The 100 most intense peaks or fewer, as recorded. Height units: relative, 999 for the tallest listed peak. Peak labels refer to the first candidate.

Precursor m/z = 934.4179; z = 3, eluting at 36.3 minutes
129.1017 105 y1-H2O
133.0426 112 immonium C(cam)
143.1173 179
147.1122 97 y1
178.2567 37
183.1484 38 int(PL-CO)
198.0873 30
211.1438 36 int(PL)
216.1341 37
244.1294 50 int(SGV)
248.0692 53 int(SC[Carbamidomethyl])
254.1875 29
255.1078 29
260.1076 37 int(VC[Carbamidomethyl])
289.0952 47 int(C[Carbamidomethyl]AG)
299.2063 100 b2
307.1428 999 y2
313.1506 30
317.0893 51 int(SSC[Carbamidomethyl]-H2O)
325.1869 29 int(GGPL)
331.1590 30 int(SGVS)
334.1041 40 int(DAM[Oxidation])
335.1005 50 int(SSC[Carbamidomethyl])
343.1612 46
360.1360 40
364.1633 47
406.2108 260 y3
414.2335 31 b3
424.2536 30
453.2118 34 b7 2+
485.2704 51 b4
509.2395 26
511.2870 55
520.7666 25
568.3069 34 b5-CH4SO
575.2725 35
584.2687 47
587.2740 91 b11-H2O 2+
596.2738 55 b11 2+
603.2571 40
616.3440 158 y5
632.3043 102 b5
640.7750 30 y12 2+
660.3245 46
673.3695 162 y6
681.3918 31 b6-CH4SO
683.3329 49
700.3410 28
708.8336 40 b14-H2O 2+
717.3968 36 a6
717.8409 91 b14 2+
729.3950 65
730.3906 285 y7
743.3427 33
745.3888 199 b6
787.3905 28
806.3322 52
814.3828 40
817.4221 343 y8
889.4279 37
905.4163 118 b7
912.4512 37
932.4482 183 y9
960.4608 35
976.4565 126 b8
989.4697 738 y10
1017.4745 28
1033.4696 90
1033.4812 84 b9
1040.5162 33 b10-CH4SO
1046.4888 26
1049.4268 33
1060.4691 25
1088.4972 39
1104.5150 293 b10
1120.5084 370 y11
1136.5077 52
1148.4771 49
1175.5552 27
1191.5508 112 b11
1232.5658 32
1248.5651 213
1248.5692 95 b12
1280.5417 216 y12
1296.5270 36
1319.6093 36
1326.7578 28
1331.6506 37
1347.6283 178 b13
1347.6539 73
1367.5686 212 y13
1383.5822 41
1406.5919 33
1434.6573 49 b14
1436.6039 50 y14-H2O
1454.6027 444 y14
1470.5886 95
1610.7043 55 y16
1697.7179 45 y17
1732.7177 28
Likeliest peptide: IK[Carbamidomethyl]DAM[Oxidation]IC[Carbamidomethyl]AGASGVSSC[Carbamidomethyl]MGDSGGPLVC[Carbamidomethyl]K, probability 0.50; alternatively [Carbamidomethyl]-IKDAM[Oxidation]IC[Carbamidomethyl]AGASGVSSC[Carbamidomethyl]MGDSGGPLVC[Carbamidomethyl]K, probability 0.20; alternatively something unlisted, probability 0.30
The doubt is over which residue is modified.
Measured neutral mass: 2800.232 Da

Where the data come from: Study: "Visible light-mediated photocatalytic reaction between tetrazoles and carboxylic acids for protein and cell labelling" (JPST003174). Cleaved with trypsin. The peptide ions were fragmented by HCD.